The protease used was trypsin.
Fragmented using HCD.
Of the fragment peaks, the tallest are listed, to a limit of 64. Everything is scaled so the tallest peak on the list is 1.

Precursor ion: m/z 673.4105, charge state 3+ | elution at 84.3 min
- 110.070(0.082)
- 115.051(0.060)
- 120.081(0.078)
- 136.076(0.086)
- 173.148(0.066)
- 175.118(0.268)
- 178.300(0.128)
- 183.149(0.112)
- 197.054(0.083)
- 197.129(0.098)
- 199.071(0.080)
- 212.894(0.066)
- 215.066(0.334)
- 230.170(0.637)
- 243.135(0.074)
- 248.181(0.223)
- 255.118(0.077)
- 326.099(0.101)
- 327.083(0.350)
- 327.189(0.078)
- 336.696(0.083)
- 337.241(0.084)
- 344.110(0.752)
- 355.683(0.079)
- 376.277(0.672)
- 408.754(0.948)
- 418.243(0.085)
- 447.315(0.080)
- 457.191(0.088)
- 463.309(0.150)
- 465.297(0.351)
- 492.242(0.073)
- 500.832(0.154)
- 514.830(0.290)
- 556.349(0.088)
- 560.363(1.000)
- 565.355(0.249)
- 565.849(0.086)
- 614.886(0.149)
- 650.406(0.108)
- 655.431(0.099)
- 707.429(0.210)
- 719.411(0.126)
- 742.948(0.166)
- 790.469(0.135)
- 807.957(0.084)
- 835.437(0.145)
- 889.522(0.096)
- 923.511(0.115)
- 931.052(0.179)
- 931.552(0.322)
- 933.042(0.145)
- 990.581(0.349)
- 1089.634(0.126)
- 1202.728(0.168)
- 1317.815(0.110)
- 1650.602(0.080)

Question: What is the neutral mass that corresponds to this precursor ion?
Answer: 2017.210 Da. Working: subtract the proton mass 1.00728 from the m/z, then multiply by 3.

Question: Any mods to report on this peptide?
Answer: Yes, this peptide has a TMT 6/10/11-plex tag on the N-terminus and a TMT 6/10/11-plex tag on K2.

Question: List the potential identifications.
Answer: [+229.1629]-NK[+229.1629]DIVTVANAVFLR - 0.99

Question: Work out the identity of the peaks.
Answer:
mz,ion
120.081,F immonium
175.118,y1
230.170,tag ion
408.754,b3(2+)
418.243,y3-NH3
465.297,b4(2+)
514.830,b5(2+)
556.349,b6-H2O(2+)
565.355,b6(2+)
614.886,b7(2+)
650.406,b8(2+)
707.429,b9(2+)
719.411,y6
742.948,b10(2+)
790.469,y7
889.522,y8
990.581,y9
1089.634,y10
1202.728,y11